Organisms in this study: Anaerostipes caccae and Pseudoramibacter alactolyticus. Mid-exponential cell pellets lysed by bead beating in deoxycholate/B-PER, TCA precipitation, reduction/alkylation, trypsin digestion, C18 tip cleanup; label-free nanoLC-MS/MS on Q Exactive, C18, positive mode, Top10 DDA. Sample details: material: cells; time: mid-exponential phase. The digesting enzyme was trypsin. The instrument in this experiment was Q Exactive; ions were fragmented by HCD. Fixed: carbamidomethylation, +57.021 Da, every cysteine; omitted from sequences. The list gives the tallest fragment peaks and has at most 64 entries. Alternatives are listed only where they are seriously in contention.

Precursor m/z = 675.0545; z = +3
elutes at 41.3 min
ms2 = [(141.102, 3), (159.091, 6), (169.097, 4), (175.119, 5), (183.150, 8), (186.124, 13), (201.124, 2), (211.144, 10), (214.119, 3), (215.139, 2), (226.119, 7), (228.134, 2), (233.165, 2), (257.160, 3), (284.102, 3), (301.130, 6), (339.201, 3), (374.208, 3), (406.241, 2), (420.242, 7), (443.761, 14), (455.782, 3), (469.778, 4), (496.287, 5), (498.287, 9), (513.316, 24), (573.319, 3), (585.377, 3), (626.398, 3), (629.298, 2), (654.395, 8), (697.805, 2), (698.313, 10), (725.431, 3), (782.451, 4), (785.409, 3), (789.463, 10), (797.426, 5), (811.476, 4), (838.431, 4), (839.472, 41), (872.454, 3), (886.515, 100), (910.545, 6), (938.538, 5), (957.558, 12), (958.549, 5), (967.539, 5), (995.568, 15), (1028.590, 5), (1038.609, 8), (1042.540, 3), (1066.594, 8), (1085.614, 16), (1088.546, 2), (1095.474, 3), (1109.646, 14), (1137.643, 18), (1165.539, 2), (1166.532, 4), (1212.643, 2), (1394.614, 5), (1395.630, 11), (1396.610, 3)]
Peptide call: ERVLGVAGGVGAAPLYPQLR
Confidence: almost certain
Other contenders: nothing close
Modified residues: none | Elemental formula: C91H151N27O25 | Theoretical neutral mass: 2022.1374 Da | Precursor error: +2.1 ppm | Share of listed intensity explained: 77% | Backbone bonds with an ion: 11 of 19 | Organism: Anaerostipes caccae | Observed mass: 2022.142 Da | Order not fixed by the main ion series: E1-V6, L15-Y16, P17-L19
Assignments: 141.102 (internal-AP-28); 169.097 (internal-AP); 175.119 (y1); 183.150 (internal-PL-28); 211.144 (internal-PL); 214.119 (internal-GGV); 226.119 (internal-PQ); 228.134 (internal-GVA); 257.160 (y4^2); 339.201 (internal-PQL); 374.208 (internal-PLY); 420.242 (b9^2); 443.761 (y7^2); 469.778 (b10^2); 496.287 (y4-17); 498.287 (b11^2); 513.316 (y4); 626.398 (a6); 654.395 (b6); 725.431 (b7); 782.451 (b8); 789.463 (y6); 811.476 (a9); 839.472 (b9); 886.515 (y7); 910.545 (a10); 938.538 (b10); 957.558 (y8); 995.568 (b11); 1028.590 (y9); 1038.609 (a12); 1066.594 (b12); 1085.614 (y10); 1109.646 (a13); 1137.643 (b13)